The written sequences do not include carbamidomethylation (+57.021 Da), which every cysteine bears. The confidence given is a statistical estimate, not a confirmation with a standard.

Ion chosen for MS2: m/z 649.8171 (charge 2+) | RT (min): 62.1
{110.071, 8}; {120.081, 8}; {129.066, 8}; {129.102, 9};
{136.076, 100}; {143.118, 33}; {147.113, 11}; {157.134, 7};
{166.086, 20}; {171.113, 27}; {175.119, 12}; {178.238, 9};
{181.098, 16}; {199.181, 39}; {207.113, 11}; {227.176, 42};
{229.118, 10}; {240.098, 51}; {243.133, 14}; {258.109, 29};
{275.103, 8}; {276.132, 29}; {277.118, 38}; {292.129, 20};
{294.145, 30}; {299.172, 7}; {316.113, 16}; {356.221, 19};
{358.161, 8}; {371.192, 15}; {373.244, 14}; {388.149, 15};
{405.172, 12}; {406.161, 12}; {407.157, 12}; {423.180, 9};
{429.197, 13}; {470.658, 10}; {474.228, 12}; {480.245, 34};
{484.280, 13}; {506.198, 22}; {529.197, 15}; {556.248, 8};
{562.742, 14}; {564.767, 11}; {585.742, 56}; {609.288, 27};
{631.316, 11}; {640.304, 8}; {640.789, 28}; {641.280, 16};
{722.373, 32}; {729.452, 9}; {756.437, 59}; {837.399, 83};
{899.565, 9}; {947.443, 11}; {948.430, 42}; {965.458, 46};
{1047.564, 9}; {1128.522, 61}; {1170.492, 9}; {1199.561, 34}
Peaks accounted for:
| m/z | ion |
|---|---|
| 136.076 | Y immonium |
| 837.399 | y(7) |
| 1128.522 | y(9) |
| 965.458 | y(8) |
| 948.430 | y(8)-NH3 |
| 277.118 | internal-FE |
| 480.245 | y(4) |
| 1199.561 | y(10) |
| 143.118 | a(2) |
| 722.373 | y(6) |
| 171.113 | b(2) |
| 609.288 | y(5) |
| 292.129 | internal-YQ |
| 243.133 | internal-LE |
| 474.228 | y(8)-H2O++ |
| 407.157 | internal-YQD |
| 147.113 | y(1) |
| 564.767 | y(9)++ |
| 947.443 | y(8)-H2O |
| 229.118 | internal-DL |
| 129.102 | y(1)-H2O |
| 120.081 | F immonium |
| 358.161 | internal-DLE |
| 556.248 | y(9)-NH3++ |
Peptide candidates:
#1 VAYQDLEGFEK: 99%
Modifications: none
Theoretical neutral mass: 1297.6190 Da
Bond coverage: 8 of 10
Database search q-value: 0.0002
Source protein: Citrate lyase (Moth_0400, Q2RLF5)
Residues: 196-206
Observed mass: 1297.620 Da
Termini: one end was not made by the enzyme
Stretches of unproven order: G8-E10

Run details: Sample species: Moorella thermoacetica ATCC 39073. Sample conditions: strain: ATCC 39073. Protease: trypsin. Acquired on Orbitrap Fusion Lumos with HCD.